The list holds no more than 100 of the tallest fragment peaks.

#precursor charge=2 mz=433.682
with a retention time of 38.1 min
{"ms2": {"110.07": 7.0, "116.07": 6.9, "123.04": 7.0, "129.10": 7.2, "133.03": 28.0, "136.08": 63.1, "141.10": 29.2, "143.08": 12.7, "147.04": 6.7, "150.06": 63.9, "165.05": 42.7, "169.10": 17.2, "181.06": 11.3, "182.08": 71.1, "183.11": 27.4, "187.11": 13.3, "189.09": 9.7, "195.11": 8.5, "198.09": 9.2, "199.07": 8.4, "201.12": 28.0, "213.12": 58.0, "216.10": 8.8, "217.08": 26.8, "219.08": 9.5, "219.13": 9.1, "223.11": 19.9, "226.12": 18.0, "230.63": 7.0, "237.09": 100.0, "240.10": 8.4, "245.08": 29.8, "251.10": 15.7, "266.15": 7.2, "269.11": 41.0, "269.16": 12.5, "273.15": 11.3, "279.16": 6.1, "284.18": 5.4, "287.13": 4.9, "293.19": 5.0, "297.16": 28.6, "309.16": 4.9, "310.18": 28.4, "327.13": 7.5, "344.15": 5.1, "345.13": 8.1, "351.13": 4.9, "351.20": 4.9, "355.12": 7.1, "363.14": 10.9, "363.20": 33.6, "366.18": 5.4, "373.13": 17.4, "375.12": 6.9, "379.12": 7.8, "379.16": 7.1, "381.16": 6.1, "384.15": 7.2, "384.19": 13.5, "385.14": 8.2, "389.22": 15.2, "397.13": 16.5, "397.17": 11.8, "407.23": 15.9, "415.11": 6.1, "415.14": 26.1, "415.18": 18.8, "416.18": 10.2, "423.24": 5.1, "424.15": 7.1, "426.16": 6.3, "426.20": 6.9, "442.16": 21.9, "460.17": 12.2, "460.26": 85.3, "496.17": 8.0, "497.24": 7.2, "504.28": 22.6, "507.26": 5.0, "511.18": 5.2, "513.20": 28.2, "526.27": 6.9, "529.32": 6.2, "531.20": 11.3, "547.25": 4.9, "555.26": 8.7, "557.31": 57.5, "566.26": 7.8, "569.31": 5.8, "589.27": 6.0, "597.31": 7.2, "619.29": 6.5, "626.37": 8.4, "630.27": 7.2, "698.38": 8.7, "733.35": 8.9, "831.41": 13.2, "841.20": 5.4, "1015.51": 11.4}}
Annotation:
| m/z | ion |
|---|---|
| 150.06 | y1 +M |
| 237.09 | y2 +S |
| 245.08 | b2 +DE |
| 373.13 | b3 +Q |
| 460.17 | b4 +S |
| 531.20 | b5 +A |
| 630.27 | b6 +V |
| 219.08 | y2-18 |
| 355.12 | b3-18 |
| 442.16 | b4-18 |
| 513.20 | b5-18 |
| 217.08 | a2 |
| 287.13 | internal-QSA |
| 416.18 | internal-EQSA |
Peptide call: DEQSAVSM
Est. probability: 99%
Modifications: none
Molecular formula: C33H55N9O16S
Theoretical neutral mass: 865.3487 Da
Intensity explained: 21%
Bonds covered: 6 of 7
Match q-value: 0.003
Protein: Spectrin beta chain, non-erythrocytic 1 (SPTBN1, Q01082)
Position in protein: 1623-1630
Protein's organism: Homo sapiens
Neutral mass: 865.349 Da
Stretches of unproven order: D1-E2

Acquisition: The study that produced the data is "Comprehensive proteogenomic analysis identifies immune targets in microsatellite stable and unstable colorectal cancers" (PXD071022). Taxon: Homo sapiens. No digest: the peptides were measured without adding a protease. The mass spectrometer was Orbitrap Ascend.